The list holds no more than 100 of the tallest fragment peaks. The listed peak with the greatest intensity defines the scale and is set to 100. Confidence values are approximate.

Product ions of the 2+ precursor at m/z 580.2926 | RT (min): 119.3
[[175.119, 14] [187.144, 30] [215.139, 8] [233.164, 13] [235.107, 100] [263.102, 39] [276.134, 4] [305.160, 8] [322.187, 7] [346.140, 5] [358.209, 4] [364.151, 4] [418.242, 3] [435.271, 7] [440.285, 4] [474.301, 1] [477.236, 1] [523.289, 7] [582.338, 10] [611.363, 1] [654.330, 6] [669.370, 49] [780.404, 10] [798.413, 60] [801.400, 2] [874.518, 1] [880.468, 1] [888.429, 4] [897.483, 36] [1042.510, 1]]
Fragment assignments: {"175.119": "y1", "322.187": "y2", "435.271": "y3", "582.338": "y4", "669.370": "y5", "798.413": "y6", "897.483": "y7", "263.102": "b2", "305.160": "y2-NH3", "418.242": "y3-NH3", "780.404": "y6-H2O", "235.107": "a2", "346.140": "internal-ESF-H2O", "364.151": "internal-ESF", "477.236": "internal-ESFI"}
Top candidate: DFVESFIFR
How sure: high, 99%
Theoretical neutral mass: 1158.5710 Da | Error: -0.3 ppm | Matched intensity: 80%

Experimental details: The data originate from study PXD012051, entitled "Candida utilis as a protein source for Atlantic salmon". The sample under study is from Salmo salar. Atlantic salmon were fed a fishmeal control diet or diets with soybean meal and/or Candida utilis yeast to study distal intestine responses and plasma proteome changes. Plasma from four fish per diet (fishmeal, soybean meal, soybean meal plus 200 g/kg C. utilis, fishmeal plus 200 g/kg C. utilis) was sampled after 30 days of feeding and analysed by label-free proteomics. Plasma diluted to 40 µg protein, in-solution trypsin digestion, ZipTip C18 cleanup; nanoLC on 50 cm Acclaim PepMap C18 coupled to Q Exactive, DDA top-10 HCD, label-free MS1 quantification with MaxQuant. Sample conditions: material: blood plasma. Peptides were generated by digestion with trypsin. The measurements were made on Q Exactive.